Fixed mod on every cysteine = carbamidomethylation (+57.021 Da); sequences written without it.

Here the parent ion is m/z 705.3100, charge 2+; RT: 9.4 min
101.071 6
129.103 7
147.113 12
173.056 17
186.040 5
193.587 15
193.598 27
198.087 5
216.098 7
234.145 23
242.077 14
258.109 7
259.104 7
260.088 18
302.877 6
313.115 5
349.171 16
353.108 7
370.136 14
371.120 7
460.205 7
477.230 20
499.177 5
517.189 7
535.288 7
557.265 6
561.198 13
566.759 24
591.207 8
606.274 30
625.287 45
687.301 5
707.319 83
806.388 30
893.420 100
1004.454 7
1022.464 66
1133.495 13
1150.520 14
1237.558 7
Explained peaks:
mz,ion
147.113,y1
234.145,y2
349.171,y3
477.230,y4
606.274,y5
707.319,y6
806.388,y7
893.420,y8
1022.464,y9
1150.520,y10
1237.558,y11
173.056,b2
260.088,b3
517.189,b5
129.103,y1-H2O
460.205,y4-NH3
1004.454,y9-H2O
1133.495,y10-NH3
566.759,y10-H2O^2+
242.077,b3-H2O
370.136,b4-H2O
371.120,b4-NH3
499.177,b5-H2O
198.087,internal-SQ-H2O
216.098,internal-SQ
258.109,internal-QE
101.071,immonium Q
ID: GN(+0.98)SQESVTEQDSK, 99%
PTMs: deamidation on N2
Formula: C54H88N16O28
Theoretical neutral mass: 1408.5954 Da
Mass error: +7.1 ppm
Neutral mass: 1408.605 Da

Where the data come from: organism=Homo sapiens. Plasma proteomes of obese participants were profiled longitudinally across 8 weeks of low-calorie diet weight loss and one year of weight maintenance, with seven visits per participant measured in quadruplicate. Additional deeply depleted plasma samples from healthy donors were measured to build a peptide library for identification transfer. The peptide ions were fragmented by HCD.